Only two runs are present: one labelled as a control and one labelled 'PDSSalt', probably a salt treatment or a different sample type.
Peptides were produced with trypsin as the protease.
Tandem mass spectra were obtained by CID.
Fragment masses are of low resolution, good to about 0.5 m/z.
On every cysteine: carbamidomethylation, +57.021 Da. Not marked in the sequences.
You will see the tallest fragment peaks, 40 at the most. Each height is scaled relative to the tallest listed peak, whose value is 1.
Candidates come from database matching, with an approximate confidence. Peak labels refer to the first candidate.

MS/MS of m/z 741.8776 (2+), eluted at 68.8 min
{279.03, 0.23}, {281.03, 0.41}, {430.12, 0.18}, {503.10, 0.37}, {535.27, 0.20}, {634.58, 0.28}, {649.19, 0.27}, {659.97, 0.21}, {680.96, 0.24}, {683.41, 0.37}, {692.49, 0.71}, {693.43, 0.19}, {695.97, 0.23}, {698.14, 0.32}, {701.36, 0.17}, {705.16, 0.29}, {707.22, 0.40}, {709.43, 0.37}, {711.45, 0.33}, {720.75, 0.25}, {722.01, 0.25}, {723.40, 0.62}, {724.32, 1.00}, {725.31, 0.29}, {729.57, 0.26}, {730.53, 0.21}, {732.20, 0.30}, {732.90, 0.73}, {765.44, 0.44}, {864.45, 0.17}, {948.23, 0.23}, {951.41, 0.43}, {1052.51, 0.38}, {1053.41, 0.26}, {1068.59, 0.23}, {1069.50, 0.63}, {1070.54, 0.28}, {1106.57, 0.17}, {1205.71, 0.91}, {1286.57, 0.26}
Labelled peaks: 535.27 (y4) | 692.49 (y12++) | 732.90 (prec-H2O++) | 765.44 (y6) | 864.45 (y7) | 948.23 (b9) | 951.41 (y8) | 1052.51 (y9) | 1053.41 (y9 isotope) | 1286.57 (y11)
Top candidate: VPSFTSVDDFLQK (99%)
Elemental formula: C68H103N15O22
Theoretical neutral mass: 1481.7402 Da
Matched intensity: 27%
Cleavages seen: 7 of 12
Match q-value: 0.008